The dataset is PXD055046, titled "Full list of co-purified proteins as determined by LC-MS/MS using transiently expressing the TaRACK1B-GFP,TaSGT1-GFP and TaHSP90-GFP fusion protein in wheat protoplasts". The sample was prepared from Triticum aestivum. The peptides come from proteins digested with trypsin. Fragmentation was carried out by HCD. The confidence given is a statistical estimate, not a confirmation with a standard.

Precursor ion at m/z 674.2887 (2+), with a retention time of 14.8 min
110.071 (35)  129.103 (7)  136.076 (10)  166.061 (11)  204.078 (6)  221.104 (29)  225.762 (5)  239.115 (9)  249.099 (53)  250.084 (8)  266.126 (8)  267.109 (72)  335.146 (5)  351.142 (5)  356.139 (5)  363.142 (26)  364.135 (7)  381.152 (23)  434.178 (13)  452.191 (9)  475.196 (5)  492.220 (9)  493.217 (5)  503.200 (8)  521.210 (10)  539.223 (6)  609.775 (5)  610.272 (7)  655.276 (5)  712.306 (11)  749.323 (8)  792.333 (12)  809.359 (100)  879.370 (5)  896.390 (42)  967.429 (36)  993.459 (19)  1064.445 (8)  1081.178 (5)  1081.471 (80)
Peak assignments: 110.071 -> Imm-H; 136.076 -> Imm-Y; 239.115 -> a2; 249.099 -> b2-H2O; 267.109 -> b2; 363.142 -> b3-H2O; 381.152 -> b3; 434.178 -> b4-H2O; 452.191 -> b4; 475.196 -> y4-NH3; 492.220 -> y4; 521.210 -> b5-H2O; 539.223 -> b5; 712.306 -> y6; 792.333 -> y7-NH3; 809.359 -> y7; 879.370 -> y8-NH3; 896.390 -> y8; 967.429 -> y9; 1064.445 -> y10-NH3; 1081.471 -> y10
Likeliest peptide: EHNASPGYYD[-18.0106]GR
Match probability: 85%
Modifications: dehydration on D10
Chemical formula: C58H78N18O20
Error: -0.8 ppm
Intensity explained: 78%
Backbone bonds with an ion: 6 of 11